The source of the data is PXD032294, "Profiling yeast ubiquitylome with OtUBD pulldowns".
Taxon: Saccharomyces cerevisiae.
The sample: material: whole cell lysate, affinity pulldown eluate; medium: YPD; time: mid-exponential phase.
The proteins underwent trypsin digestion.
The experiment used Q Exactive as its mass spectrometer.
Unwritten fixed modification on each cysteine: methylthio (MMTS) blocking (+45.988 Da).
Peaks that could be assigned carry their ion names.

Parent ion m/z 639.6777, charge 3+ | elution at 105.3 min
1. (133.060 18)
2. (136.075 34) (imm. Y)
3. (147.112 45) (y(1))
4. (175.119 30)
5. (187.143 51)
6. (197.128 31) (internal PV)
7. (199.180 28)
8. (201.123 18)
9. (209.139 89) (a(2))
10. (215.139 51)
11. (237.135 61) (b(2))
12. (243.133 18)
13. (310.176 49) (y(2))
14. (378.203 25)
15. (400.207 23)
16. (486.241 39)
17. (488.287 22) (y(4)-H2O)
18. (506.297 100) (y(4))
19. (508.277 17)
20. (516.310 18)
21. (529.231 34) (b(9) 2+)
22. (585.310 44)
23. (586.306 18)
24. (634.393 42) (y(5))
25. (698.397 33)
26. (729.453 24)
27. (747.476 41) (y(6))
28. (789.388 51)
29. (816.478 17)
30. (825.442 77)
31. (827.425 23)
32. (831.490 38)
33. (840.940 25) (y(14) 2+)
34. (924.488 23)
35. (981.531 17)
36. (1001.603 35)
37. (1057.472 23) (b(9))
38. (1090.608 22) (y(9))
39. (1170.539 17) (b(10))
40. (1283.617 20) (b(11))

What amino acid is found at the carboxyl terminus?
It is lysine (K).

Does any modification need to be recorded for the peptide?
The answer is no.

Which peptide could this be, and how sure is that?
HVKDEAFDDLLKPVYK
Estimated confidence: 99%
Not ruled out: none

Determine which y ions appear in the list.
y1, y2, y4, y5, y6, y9 and y14.

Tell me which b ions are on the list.
b2, b9, b10 and b11.